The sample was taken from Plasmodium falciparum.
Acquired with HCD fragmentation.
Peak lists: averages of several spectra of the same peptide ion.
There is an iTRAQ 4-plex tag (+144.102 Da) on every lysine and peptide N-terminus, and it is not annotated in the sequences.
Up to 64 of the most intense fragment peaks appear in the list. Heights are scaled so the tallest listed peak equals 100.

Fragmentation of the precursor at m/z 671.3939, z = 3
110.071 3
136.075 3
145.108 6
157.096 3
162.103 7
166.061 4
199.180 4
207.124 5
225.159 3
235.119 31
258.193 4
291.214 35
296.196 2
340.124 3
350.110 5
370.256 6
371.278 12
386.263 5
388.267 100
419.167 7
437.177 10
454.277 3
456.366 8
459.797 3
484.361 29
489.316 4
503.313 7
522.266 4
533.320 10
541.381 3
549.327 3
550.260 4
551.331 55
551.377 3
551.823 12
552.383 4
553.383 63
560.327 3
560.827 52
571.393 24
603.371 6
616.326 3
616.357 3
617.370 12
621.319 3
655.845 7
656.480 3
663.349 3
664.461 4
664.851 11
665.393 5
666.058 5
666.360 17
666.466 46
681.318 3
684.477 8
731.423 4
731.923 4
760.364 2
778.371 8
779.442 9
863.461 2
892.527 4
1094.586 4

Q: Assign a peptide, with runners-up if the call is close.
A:
1. LLLSIPHSDLLDYPK 0.99

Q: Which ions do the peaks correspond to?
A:
110.07  imm(H)
136.08  imm(Y)
145.11  cleaved tag
207.12  int PH-CO
235.12  int PH
258.19  b1
291.21  y1
340.12  int HSD
370.26  y2-H2O
371.28  b2
388.27  y2
437.18  int PHSD
456.37  a3
459.80  b7 2+
484.36  b3
503.31  b8 2+
533.32  y3-H2O
550.26  int PHSDL
551.33  y3
551.82  b9-H2O 2+
553.38  b4-H2O
560.83  b9 2+
571.39  b4
616.33  y9 2+
617.37  b10 2+
655.85  y10-H2O 2+
656.48  a5
663.35  int PHSDLL
664.85  y10 2+
665.39  precursor-H2O 3+
666.36  y4
666.47  b5-H2O
684.48  b5
731.42  b12 2+
731.92  b12 2+ iso1
779.44  y5
892.53  y6
1094.59  y8